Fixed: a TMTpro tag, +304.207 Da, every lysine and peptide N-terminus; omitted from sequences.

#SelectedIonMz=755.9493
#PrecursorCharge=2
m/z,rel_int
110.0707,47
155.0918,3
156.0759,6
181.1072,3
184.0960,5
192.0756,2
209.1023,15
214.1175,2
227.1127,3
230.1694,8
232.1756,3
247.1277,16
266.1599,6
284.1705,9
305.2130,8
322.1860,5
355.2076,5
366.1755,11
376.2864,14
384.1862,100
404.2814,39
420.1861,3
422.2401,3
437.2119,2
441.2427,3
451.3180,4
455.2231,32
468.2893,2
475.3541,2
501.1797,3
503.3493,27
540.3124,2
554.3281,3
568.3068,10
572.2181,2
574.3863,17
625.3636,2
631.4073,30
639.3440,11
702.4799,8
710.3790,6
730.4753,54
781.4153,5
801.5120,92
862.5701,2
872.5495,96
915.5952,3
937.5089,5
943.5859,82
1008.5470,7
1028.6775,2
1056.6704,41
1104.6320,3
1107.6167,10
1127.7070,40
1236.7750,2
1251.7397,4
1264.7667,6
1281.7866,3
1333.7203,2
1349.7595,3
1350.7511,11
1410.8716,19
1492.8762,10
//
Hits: {"VVAGVLHLGNID": 0.99}
Modified residues: only the fixed ones | Formula: C62[13C]7H116N16[15N]2O19 | Calculated mass: 1509.8840 Da | Share of listed intensity explained: 30% | Bonds covered: 6 of 11 | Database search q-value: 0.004 | From protein: Unconventional myosin-VI (Myo6, Q64331) | Position in protein: 340-351 | Precursor neutral mass: 1509.884 Da | Order not fixed by the main ion series: L6-N10, I11-D12
Identified fragments: 110.07 = immonium H | 247.13 = y2+ | 305.21 = tag ion | 376.29 = a1+ | 404.28 = b1+ | 475.35 = a2+ | 503.35 = b2+ | 574.39 = b3+ | 631.41 = b4+ | 702.48 = a5+ | 730.48 = b5+ | 781.42 = y7+ | 937.51 = y9+ | 1008.55 = y10+ | 1107.62 = y11+ | 1236.78 = a10+ | 1264.77 = b10+

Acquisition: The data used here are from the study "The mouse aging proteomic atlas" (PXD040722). Taxonomy: Mus musculus. The sample: strain: C57BL/6J; genotype: wild type; mixed in run: ages 6, 15, 24 and 30 months. Proteins were cut into peptides with trypsin. MS used: Orbitrap Fusion Lumos.